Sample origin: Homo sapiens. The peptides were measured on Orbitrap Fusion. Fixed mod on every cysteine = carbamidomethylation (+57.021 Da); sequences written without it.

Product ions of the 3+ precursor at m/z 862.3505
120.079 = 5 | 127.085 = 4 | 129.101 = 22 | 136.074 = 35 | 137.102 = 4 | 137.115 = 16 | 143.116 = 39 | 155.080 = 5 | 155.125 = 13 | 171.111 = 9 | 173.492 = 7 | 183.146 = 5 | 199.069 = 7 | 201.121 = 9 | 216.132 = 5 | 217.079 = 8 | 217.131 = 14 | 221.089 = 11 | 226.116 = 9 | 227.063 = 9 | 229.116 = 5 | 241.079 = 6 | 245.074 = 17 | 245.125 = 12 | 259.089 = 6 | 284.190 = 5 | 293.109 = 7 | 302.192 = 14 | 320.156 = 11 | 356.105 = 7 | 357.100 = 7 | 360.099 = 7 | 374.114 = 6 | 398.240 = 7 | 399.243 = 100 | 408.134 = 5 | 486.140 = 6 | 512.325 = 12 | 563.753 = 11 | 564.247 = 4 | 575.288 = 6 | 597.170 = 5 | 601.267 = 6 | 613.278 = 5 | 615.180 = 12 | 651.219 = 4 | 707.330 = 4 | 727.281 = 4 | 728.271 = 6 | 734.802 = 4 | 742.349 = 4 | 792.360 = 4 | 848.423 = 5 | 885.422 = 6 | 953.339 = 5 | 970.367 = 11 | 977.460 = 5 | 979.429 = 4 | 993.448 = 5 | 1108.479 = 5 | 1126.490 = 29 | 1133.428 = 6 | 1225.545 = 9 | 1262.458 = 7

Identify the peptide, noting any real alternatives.
YGVYEDENYEVGS[+79.9663]DDEEIPFK[+8.0142], probability 99%

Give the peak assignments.
155.125 → y1
302.192 → y2
399.243 → y3
512.325 → y4
221.089 → b2
320.156 → b3
727.281 → b6
970.367 → b8
1133.428 → b9
1262.458 → b10
137.115 → y1-H2O
1126.490 → y10-H3PO4
563.753 → y10-H3PO4++
953.339 → b8-NH3
201.121 → internal EV-CO
217.079 → internal ED-CO
217.131 → internal PF-CO
227.063 → internal ED-H2O
229.116 → internal EV
241.079 → internal EE-H2O
245.074 → internal ED
245.125 → internal PF
259.089 → internal EE
293.109 → internal YE
356.105 → internal EDE-H2O
360.099 → internal DDE
374.114 → internal EDE
408.134 → internal YED
120.079 → imm(F)
136.074 → imm(Y)
564.247 → y10-H3PO4++ isotope

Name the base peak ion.
m/z 399.243 represents y3, namely the last 3 residues (PFK), charge 1+.

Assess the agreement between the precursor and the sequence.
Taking 862.3505 as the calculated m/z, the error equals 0.0 ppm.

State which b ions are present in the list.
b2, b3, b6, b8, b9 and b10.

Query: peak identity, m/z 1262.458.
mz=1262.458; ion=b10; description=the first 10 residues (YGVYEDENYE), charge 1+